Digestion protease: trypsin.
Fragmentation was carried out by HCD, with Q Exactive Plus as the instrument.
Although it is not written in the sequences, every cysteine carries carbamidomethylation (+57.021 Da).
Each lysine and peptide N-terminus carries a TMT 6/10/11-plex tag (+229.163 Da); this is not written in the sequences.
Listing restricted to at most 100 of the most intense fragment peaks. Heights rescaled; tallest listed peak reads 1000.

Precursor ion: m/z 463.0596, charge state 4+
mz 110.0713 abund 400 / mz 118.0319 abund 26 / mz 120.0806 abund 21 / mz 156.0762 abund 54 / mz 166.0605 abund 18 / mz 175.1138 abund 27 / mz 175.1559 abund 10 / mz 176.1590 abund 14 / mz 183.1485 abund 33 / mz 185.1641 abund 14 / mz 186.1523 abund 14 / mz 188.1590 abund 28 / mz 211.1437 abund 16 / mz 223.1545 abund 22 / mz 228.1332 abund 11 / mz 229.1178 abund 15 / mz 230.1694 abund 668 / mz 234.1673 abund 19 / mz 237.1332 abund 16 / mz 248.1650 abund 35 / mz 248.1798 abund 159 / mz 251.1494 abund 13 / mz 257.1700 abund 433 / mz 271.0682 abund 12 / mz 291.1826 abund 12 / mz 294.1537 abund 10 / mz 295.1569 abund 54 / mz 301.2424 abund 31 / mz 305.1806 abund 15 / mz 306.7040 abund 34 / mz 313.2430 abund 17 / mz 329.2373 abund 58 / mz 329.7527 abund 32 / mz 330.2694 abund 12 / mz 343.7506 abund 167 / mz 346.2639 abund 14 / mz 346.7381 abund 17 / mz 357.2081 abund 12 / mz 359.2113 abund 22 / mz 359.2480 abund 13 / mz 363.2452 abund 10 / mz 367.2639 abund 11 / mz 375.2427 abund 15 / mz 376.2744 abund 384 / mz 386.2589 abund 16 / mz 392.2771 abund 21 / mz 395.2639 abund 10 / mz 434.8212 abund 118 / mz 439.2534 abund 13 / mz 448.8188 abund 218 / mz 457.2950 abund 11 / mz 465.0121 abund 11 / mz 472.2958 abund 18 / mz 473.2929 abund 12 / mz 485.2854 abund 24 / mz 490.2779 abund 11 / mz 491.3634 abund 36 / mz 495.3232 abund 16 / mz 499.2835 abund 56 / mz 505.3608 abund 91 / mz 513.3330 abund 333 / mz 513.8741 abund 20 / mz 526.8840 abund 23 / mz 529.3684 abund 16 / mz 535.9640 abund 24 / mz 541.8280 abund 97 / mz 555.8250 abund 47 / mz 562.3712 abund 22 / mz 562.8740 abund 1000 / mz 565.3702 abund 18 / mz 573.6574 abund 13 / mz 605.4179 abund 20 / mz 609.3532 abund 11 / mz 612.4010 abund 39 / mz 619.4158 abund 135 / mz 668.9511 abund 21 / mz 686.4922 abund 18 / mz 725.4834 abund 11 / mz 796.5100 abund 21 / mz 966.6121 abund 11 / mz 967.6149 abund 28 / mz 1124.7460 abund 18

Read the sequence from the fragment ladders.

Given a precursor m/z of 463.0596 and a charge of 4+, the neutral mass equals 1848.209 Da.

y series, C-terminal residue first, counted from water plus a proton (19.018):
y1 376.2744: +357.2566 = K(+229.16)
y2 513.3330: +137.0586 = H
y3 612.4010: +99.0680 = V
y4 725.4834: +113.0824 = L/I
MH+ - last y ion: 1123.73 = a gap of unknown composition

b ions in order from the N-terminus, measured from a proton (1.007):
b1 329.2373: +328.2300 = V with the terminal +229.16
b2 686.4922: +357.2549 = K(+229.16)
b? 1124.7460: +438.2538 = a gap of unknown composition

Reading, N- to C-terminus: VK<438.2538>LVHK (unresolved stretches are given as masses). Mass does not tell L from I, so L stands for either.

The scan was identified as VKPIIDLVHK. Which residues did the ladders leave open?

438.2538 = PIID (calculated 438.248)
Whole peptide: calculated 1848.217 Da, measured 1848.209.

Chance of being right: 99%
Annotated peaks:
562.8740 b6++
230.1694 cleaved tag
257.1700 y2++
110.0713 immonium H
376.2744 y1
513.3330 y2
448.8188 b4++
343.7506 b2++
619.4158 b7++
505.3608 b5++
329.2373 b1
612.4010 y3
306.7040 y3++
183.1485 int PI-CO
301.2424 a1
392.2771 b3++
668.9511 b8++
686.4922 b2
1124.7460 b6
495.3232 y2-H2O
211.1437 int PI
237.1332 int VH
229.1178 int ID
359.2480 y1-NH3
439.2534 int PIID
725.4834 y4
363.2452 y4++